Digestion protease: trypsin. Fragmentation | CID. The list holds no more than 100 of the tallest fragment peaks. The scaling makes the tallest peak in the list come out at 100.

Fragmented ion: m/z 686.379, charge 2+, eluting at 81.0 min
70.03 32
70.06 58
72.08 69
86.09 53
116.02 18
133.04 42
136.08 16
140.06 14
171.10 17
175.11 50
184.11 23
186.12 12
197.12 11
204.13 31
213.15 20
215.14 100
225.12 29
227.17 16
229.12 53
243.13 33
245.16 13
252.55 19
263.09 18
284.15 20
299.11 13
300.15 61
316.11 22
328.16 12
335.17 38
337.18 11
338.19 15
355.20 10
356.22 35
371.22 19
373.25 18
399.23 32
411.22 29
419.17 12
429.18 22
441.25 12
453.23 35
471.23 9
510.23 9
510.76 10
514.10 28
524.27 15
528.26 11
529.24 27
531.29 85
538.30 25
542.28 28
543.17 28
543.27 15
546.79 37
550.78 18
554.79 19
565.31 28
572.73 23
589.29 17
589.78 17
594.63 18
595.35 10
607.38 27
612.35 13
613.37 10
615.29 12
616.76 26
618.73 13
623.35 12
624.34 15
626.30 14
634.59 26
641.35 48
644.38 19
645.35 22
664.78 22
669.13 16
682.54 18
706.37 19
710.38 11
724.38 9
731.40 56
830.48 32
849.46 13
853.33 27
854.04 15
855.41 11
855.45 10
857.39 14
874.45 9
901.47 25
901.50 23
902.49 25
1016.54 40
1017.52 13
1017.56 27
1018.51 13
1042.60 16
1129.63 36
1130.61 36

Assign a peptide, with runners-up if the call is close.
EIIDAVSIPVMGK, firm

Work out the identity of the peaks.
215.14 (a2), 531.29 (y5), 72.08 (immonium V), 300.15 (int. IDA), 70.06 (immonium P), 731.40 (y7), 86.09 (immonium L/I), 641.35 (b6), 1016.54 (y10), 335.17 (y3), 1129.63 (y11), 356.22 (b3), 453.23 (b4-H2O), 243.13 (b2), 830.48 (y8), 204.13 (y2), 225.12 (b2-H2O), 542.28 (b5), 565.31 (y11++), 901.50 (y9), 644.38 (y6), 371.22 (int. AVSI), 524.27 (b5-H2O), 328.16 (int. PVM), 441.25 (int. IPVM), 623.35 (b6-H2O), 710.38 (b7-H2O)

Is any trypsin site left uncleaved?
Zero missed sites.

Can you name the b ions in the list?
b2, b3, b5 and b6.

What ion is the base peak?
The peak at m/z 215.14 comes from a2, that is, the first 2 residues (EI), charge 1+, minus CO.

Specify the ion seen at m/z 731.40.
m/z 731.40 corresponds to y7, i.e. the last 7 residues (SIPVMGK), charge 1+.